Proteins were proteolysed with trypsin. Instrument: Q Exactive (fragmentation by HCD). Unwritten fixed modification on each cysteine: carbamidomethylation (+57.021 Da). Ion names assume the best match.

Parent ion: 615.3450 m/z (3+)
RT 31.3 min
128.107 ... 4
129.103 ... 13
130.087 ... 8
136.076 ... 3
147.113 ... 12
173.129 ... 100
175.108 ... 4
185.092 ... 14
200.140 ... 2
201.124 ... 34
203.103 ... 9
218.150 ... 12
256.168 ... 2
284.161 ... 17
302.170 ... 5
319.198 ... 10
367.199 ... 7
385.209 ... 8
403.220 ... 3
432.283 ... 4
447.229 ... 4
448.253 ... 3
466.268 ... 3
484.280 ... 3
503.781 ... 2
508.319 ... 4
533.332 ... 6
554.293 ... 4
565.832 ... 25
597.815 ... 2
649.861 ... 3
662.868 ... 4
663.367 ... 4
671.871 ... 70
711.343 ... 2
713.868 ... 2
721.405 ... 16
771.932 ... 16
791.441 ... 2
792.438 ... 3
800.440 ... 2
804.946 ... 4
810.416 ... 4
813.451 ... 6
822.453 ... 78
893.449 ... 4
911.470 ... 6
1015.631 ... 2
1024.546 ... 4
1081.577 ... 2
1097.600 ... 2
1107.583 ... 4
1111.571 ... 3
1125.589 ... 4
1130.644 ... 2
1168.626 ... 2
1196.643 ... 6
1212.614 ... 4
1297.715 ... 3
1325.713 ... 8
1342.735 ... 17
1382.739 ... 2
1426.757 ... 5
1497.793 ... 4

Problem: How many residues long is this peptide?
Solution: 17 residues long.

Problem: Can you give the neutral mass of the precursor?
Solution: Evaluating 3 × (m/z − 1.00728) gives 1843.013 Da.

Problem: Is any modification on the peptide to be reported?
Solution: No.

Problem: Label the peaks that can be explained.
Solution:
129.10: y1-H2O+
130.09: y1-NH3+
147.11: y1+
173.13: a2+
175.11: internal TT-CO
185.09: internal TT-H2O
200.14: y2-H2O+
201.12: b2+
203.10: internal TT
218.15: y2+
284.16: b3-H2O+
302.17: b3+
319.20: y3+
385.21: b4-H2O+
403.22: b4+
432.28: y4+
484.28: b5-H2O+
508.32: y9++
533.33: y5+
565.83: y10++
597.82: b11-H2O++
662.87: y12-H2O++
663.37: y12-H2O++ 13C
671.87: y12++
711.34: internal PDDRLN
721.41: y13++
771.93: y14++
813.45: y15-H2O++
822.45: y15++
1015.63: y9+
1130.64: y10+
1212.61: b11+
1325.71: y12-NH3+
1342.74: y12+

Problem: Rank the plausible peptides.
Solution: TVTTVPDDRLNVTLTAK - confident, 99%

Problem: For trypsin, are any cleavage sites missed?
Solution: 1 (after R9).

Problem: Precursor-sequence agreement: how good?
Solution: Calc. m/z 615.3423, error +4.4 ppm.

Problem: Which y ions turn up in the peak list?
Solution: y1, y2, y3, y4, y5, y9, y10, y12, y13, y14 and y15.

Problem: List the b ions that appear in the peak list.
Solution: b2, b3, b4 and b11.